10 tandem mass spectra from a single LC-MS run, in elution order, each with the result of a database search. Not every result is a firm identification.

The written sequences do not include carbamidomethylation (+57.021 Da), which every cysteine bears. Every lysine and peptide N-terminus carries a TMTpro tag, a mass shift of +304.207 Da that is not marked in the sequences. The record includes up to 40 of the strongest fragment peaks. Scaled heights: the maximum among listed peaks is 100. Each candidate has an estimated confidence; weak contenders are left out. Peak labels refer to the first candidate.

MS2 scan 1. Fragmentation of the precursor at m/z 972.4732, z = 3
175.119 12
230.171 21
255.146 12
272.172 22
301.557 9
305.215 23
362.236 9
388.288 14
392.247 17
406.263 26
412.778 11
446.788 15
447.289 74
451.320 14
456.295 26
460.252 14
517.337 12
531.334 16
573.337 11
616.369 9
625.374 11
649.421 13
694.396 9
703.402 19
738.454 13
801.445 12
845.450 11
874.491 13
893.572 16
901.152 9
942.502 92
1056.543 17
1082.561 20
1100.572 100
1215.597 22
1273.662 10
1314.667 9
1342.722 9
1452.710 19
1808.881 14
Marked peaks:
m/z 175.119: y1
m/z 255.146: y2-NH3
m/z 272.172: y2
m/z 305.215: tag ion
m/z 392.247: b1
m/z 412.778: b2(2+)
m/z 447.289: b3-H2O(2+)
m/z 456.295: b3(2+)
m/z 460.252: y4
m/z 531.334: b5-H2O(2+)
m/z 573.337: y5
m/z 625.374: b7-H3PO4(2+)
m/z 845.450: y8
m/z 893.572: b3-H2O
m/z 942.502: y9
m/z 1082.561: y11-H2O
m/z 1100.572: y11
m/z 1215.597: y12
m/z 1314.667: y13
First choice: SKSPAST[Phospho]S[Phospho]SVN[Deamidated]GTPGSQLSTPR, high, 90%
Bonds covered: 12 of 21

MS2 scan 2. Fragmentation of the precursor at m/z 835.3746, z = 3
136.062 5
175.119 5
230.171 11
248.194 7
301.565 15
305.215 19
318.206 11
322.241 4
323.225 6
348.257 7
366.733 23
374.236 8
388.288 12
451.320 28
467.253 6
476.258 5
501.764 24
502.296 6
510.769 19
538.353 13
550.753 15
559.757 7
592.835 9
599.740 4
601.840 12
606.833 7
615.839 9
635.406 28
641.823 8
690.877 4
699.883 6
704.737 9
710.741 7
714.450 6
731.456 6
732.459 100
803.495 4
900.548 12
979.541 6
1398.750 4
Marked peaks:
m/z 305.215: tag ion
m/z 318.206: y3(2+)
m/z 366.733: y4(2+)
m/z 451.320: y1
m/z 502.296: b2-H3PO4
m/z 538.353: y2
m/z 635.406: y3
m/z 714.450: y4-H2O
m/z 732.459: y4
m/z 803.495: y5
m/z 900.548: y6
First choice: S[Phospho]QS[Phospho]RS[Phospho]HS[Phospho]PLPAPPSK, high, 95%
Bonds covered: 6 of 14

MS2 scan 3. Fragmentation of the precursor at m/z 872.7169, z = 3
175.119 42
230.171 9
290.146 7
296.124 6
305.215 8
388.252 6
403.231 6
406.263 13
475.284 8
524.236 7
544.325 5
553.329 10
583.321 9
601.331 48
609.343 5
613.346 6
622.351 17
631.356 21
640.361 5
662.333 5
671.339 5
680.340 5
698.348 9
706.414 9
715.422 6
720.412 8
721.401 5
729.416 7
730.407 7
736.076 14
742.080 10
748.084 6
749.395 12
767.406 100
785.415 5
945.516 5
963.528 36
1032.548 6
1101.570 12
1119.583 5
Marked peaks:
m/z 175.119: y1
m/z 290.146: y2
m/z 305.215: tag ion
m/z 403.231: y3
m/z 406.263: b1
m/z 475.284: b2-H3PO4
m/z 583.321: y5-H2O
m/z 601.331: y5
m/z 767.406: y7-H3PO4
m/z 963.528: y9-H3PO4
First choice: TS[Phospho]S[Phospho]KESS[Phospho]PVPS[Phospho]PTLDR, very low, 35% / TS[Phospho]SKES[Phospho]S[Phospho]PVPS[Phospho]PTLDR, very low, 30% / TSS[Phospho]KES[Phospho]S[Phospho]PVPS[Phospho]PTLDR, very low, 15% / TS[Phospho]S[Phospho]KES[Phospho]SPVPS[Phospho]PTLDR, very low, 5%
Too few site-determining ions to place the modification firmly.

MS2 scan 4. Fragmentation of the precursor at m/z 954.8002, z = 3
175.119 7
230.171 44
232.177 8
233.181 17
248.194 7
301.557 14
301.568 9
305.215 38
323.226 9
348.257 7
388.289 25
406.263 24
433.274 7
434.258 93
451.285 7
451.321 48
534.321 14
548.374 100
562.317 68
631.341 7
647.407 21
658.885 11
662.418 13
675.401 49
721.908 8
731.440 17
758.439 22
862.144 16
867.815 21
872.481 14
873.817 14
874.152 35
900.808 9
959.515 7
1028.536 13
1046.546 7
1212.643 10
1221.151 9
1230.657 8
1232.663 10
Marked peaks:
m/z 305.215: tag ion
m/z 406.263: a1
m/z 434.258: b1
m/z 451.321: y1
m/z 534.321: a2
m/z 548.374: y2
m/z 562.317: b2
m/z 647.407: a3
m/z 658.885: y10-H3PO4(2+)
m/z 662.418: y3
m/z 675.401: b3
m/z 731.440: y4-H3PO4
m/z 758.439: b4-CH4SO
m/z 872.481: b5-CH4SO
First choice: EQLM[Oxidation]NS[Phospho]SLGSGTASLRS[Phospho]NPK isolated at M+1, very low, 35% / EQLM[Oxidation]NSS[Phospho]LGSGTASLRS[Phospho]NPK isolated at M+1, very low, 20% / EQLM[Oxidation]NSSLGS[Phospho]GTASLRS[Phospho]NPK isolated at M+1, very low, 10% / EQLM[Oxidation]NS[Phospho]SLGSGTAS[Phospho]LRSNPK isolated at M+1, very low, 5%
Too few site-determining ions to place the modification firmly.

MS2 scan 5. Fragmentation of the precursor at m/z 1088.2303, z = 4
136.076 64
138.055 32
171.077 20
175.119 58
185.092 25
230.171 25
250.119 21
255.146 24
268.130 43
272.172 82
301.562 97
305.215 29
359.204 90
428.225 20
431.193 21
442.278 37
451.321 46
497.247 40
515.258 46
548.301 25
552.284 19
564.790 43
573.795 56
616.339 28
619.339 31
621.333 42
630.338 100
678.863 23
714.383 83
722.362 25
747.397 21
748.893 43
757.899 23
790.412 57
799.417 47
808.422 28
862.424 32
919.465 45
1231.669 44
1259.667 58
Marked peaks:
m/z 136.076: imm Y
m/z 175.119: y1
m/z 185.092: int(PS)
m/z 305.215: tag ion
m/z 359.204: y3
m/z 428.225: y4-H3PO4
m/z 515.258: y5-H3PO4
m/z 564.790: b8-H2O(2+)
m/z 573.795: b8(2+)
m/z 621.333: b9-H2O(2+)
m/z 630.338: b9(2+)
m/z 678.863: b10(2+)
m/z 714.383: b11(2+)
m/z 748.893: b12-H2O(2+)
m/z 757.899: b12(2+)
m/z 799.417: b13-H2O(2+)
m/z 808.422: b13(2+)
m/z 1231.669: a9
m/z 1259.667: b9
First choice: SRGEHSSTLPASTPSYTS[Phospho]GTSPTSLSSLEEDSDSS[Phospho]PSR isolated at M+1, low, 50% / SRGEHSSTLPASTPSYT[Phospho]SGTSPTSLSSLEEDSDSS[Phospho]PSR isolated at M+1, very low, 35%
Too few site-determining ions to place the modification firmly.

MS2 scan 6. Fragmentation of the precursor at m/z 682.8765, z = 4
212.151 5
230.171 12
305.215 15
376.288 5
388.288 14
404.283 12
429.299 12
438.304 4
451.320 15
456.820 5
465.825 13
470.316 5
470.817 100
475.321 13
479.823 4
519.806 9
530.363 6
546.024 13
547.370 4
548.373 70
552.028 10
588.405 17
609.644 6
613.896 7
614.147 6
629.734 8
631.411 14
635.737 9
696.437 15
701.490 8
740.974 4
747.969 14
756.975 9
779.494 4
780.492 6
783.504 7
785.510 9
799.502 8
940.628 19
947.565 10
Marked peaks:
m/z 305.215: tag ion
m/z 376.288: a1
m/z 404.283: b1
m/z 429.299: b5(2+)
m/z 451.320: y1
m/z 470.817: b6-H3PO4(2+)
m/z 475.321: b2
m/z 519.806: b6(2+)
m/z 530.363: y2-H2O
m/z 548.373: y2
m/z 588.405: b3
m/z 631.411: y3-H3PO4
m/z 701.490: b4
m/z 799.502: y5-H3PO4
m/z 940.628: b6-H3PO4
First choice: VAIIRT[Phospho]PPKS[Phospho]PAT[Phospho]PK, very high, 99%
Bonds covered: 8 of 14

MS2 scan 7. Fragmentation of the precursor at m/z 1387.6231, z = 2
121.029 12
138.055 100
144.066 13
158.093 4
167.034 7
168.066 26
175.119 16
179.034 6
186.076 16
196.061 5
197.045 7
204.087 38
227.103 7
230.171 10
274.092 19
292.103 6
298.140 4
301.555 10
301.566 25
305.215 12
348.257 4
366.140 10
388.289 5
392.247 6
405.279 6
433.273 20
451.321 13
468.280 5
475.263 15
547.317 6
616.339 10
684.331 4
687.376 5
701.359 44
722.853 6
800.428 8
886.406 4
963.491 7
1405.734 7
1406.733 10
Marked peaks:
m/z 158.093: y1-NH3
m/z 175.119: y1
m/z 298.140: int(PEA)
m/z 305.215: tag ion
m/z 405.279: a1
m/z 433.273: b1
m/z 475.263: y4
m/z 547.317: b2
m/z 616.339: b3-H3PO4
m/z 684.331: y6-NH3
m/z 687.376: b4-H3PO4
m/z 701.359: y6
m/z 800.428: y7
m/z 886.406: b5
m/z 963.491: y8
m/z 1405.734: y12
m/z 1406.733: y12 isotope
First choice: QNS[Phospho]ATES[Phospho]ADSIEIYVPEAQTR isolated at M+1, moderate, 75% / QNS[Phospho]AT[Phospho]ESADSIEIYVPEAQTR isolated at M+1, very low, 15% / QNSAT[Phospho]ES[Phospho]ADSIEIYVPEAQTR isolated at M+1, very low, 5%
Too few site-determining ions to place the modification firmly.

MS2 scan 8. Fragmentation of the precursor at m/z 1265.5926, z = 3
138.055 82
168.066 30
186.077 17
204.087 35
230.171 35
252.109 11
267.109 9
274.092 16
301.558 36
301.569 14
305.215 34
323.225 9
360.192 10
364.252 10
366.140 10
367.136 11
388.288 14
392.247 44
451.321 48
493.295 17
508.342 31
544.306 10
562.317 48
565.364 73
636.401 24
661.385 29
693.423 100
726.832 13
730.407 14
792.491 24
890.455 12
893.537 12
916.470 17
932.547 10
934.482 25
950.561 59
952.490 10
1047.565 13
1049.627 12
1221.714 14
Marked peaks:
m/z 252.109: int(HN)
m/z 267.109: int(EH)
m/z 305.215: tag ion
m/z 364.252: a1
m/z 367.136: int(HND)
m/z 392.247: b1
m/z 451.321: y1
m/z 493.295: b2
m/z 508.342: y2
m/z 562.317: b3-H3PO4
m/z 565.364: y3
m/z 636.401: y4
m/z 661.385: b4-H3PO4
m/z 693.423: y5
m/z 792.491: y6
m/z 893.537: y7
m/z 932.547: y8-H2O
m/z 934.482: b7-H3PO4
m/z 950.561: y8
m/z 1047.565: b8-H3PO4
m/z 1049.627: y9
m/z 1221.714: y11
First choice: STS[Phospho]VSGEIYTLEHNDGS[Phospho]QSDTAVGTVGAGGK isolated at M+2, very low, 25% / STS[Phospho]VSGEIYTLEHNDGSQS[Phospho]DTAVGTVGAGGK isolated at M+2, very low, 20% / STS[Phospho]VSGEIYT[Phospho]LEHNDGSQSDTAVGTVGAGGK isolated at M+2, very low, 15% / STS[Phospho]VSGEIY[Phospho]TLEHNDGSQSDTAVGTVGAGGK isolated at M+2, very low, 10%
Too few site-determining ions to place the modification firmly.

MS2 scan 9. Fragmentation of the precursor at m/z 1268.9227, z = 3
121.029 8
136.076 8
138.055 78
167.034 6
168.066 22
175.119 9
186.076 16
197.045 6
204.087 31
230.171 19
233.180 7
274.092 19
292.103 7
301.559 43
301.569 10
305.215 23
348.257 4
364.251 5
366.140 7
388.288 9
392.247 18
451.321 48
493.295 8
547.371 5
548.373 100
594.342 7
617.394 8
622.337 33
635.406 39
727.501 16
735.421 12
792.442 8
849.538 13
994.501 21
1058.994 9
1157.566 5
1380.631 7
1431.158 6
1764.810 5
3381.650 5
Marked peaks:
m/z 136.076: imm Y
m/z 305.215: tag ion
m/z 364.251: a1
m/z 392.247: b1
m/z 451.321: y1
m/z 493.295: b2
m/z 548.373: y2
m/z 594.342: a3
m/z 617.394: y3-H2O
m/z 622.337: b3
m/z 635.406: y3
m/z 735.421: b4
m/z 792.442: b5
m/z 849.538: y5
m/z 994.501: b7
m/z 1157.566: b8
m/z 1764.810: b13
First choice: STELGSDYYELSDSRGS[Phospho]AQES[Phospho]LDTISPK isolated at M+1, very low, 25% / STELGSDYYELSDS[Phospho]RGSAQES[Phospho]LDTISPK isolated at M+1, very low, 25% / STELGSDYYELSDS[Phospho]RGS[Phospho]AQESLDTISPK isolated at M+1, very low, 10% / STELGSDYY[Phospho]ELSDSRGSAQES[Phospho]LDTISPK isolated at M+1, very low, 5%
Too few site-determining ions to place the modification firmly.

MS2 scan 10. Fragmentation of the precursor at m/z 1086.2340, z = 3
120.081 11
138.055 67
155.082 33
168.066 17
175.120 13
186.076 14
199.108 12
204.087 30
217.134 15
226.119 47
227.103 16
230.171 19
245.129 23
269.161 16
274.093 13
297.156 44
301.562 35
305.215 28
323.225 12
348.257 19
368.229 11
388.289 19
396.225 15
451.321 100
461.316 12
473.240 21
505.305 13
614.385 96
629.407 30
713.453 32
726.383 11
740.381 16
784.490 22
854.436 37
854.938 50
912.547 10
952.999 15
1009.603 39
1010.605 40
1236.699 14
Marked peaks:
m/z 120.081: imm F
m/z 226.119: int(PGA)
m/z 297.156: int(PGAA)
m/z 305.215: tag ion
m/z 396.225: int(PGAAV)
m/z 451.321: y1
m/z 461.316: b1
m/z 473.240: int(PFLD)
m/z 505.305: y7(2+)
m/z 614.385: y2
m/z 629.407: b3-H2O
m/z 713.453: y3
m/z 740.381: b13-H3PO4(2+)
m/z 784.490: y4
m/z 854.436: b15-H3PO4(2+)
m/z 854.938: b15-H3PO4(2+) isotope
m/z 912.547: y6
m/z 1009.603: y7
m/z 1010.605: y7 isotope
First choice: RVSGGSGSSSS[Phospho]PFLDLTPEPGAAVYK isolated at M+2, low, 45% / RVSGGSGSSS[Phospho]SPFLDLTPEPGAAVYK isolated at M+2, very low, 10% / RVSGGSGSS[Phospho]SSPFLDLTPEPGAAVYK isolated at M+2, very low, 10% / RVSGGSGS[Phospho]SSSPFLDLTPEPGAAVYK isolated at M+2, very low, 10%
Too few site-determining ions to place the modification firmly.

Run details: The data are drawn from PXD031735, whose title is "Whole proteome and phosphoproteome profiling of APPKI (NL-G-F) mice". Taxonomy: Mus musculus. The sample: material: brain. Protein cleavage by trypsin. These are HCD spectra acquired on Q Exactive HF.